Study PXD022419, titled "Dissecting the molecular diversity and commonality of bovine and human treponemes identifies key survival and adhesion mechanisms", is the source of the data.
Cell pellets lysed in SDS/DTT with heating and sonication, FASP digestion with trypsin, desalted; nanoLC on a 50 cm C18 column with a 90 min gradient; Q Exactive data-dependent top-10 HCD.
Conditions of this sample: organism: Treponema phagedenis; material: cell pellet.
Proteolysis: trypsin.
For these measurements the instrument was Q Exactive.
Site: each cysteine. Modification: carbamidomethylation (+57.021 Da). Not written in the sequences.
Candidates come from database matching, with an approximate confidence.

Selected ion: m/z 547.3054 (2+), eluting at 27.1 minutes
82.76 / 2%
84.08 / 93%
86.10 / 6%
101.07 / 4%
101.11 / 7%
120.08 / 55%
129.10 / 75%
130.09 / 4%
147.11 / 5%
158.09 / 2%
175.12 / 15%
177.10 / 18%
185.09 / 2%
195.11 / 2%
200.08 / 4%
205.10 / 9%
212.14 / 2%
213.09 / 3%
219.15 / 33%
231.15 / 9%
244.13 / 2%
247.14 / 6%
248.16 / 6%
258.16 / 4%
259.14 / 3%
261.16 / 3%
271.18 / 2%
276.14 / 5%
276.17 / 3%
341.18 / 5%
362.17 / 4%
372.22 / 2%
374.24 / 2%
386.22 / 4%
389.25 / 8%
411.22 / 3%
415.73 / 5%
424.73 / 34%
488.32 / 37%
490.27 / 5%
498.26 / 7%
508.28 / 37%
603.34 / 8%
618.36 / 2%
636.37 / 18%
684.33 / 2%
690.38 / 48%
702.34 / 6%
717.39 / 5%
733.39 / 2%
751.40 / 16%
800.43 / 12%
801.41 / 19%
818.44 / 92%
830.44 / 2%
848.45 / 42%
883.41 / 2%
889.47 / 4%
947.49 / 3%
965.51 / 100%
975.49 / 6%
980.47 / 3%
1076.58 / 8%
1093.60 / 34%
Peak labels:
* 175.12 = y(1)
* 389.25 = y(3)
* 488.32 = y(4)
* 603.34 = y(5)
* 690.38 = y(6)
* 818.44 = y(7)
* 965.51 = y(8)
* 276.17 = b(2)
* 158.09 = y(1)-NH3
* 271.18 = y(2)-NH3
* 372.22 = y(3)-NH3
* 800.43 = y(7)-H2O
* 801.41 = y(7)-NH3
* 947.49 = y(8)-H2O
* 258.16 = b(2)-H2O
* 259.14 = b(2)-NH3
* 386.22 = b(3)-H2O
* 101.11 = a(1)
* 1093.60 = prec
* 276.14 = int(FQ)
* 84.08 = K-NH3 immonium
* 86.10 = L/I immonium
* 101.07 = Q immonium
* 120.08 = F immonium
Proposed peptides:
1. KFQSDVTIR: secure, 99%
Modifications: none | Monoisotopic mass: 1092.5928 Da | Precursor error: +3.2 ppm | Cleavages seen: 7 of 8 | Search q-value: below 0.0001 | Protein: Phosphocarrier protein HPr (ptsH, A0A0B7GVE2) | Residues: 28-36
Likely co-fragmented peptide: VFPDKPYTK, 2+, precursor 547.80. Ions: y(1) 147.11, b(2) 247.14, y(2) 248.16, y(3) 411.22, y(4) 508.28, y(5) 636.37, y(6) 751.40, y(7) 848.45